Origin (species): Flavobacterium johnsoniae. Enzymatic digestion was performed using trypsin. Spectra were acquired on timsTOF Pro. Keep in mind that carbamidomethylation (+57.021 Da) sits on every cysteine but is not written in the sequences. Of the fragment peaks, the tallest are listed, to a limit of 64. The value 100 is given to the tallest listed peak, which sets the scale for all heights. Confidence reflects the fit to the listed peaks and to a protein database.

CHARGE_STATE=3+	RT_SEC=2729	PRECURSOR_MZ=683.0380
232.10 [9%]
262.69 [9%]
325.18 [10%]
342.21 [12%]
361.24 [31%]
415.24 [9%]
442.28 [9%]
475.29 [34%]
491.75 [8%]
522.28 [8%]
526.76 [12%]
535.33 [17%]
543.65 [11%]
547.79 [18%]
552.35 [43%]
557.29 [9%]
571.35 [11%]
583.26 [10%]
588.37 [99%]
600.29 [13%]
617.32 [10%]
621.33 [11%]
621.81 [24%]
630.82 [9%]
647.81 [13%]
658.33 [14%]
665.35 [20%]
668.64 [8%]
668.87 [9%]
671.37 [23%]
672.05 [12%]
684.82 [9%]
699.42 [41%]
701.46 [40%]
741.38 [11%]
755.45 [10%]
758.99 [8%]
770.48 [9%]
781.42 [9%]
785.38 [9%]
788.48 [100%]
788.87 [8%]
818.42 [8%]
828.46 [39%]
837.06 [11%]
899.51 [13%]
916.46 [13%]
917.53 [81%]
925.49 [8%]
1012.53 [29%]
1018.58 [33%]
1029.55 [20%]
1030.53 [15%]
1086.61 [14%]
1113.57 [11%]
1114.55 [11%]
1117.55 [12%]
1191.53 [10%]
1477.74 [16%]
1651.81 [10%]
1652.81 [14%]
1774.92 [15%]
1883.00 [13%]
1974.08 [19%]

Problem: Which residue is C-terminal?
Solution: Lysine, written K.

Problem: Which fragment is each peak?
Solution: 361.24 is y(3) +TIK, 475.29 is y(4) +N, 588.37 is y(5) +L, 701.46 is y(6) +I, 788.48 is y(7) +S, 917.53 is y(8) +E, 1018.58 is y(9) +T, 342.21 is b(3) +KVN, 552.35 is b(5) +PI, 699.42 is b(6) +F, 828.46 is b(7) +E, 1029.55 is b(9) +NS, 571.35 is y(5)-NH3, 770.48 is y(7)-H2O, 899.51 is y(8)-H2O, 1477.74 is y(13)-H2O, 325.18 is b(3)-NH3, 535.33 is b(5)-NH3, 925.49 is b(8)-NH3, 1113.57 is b(10)-NH3, 557.29 is b(10)-NH3^2+, 621.81 is b(11)-NH3^2+, 1883.00 is b(17)-H2O

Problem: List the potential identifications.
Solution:
#1 KVNPIFENSTESILNTIK (0.99)

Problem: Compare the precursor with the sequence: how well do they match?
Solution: Theory gives m/z 683.0405; the error is then -3.7 ppm.

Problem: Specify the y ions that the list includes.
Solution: y3, y4, y5, y6, y7, y8 and y9.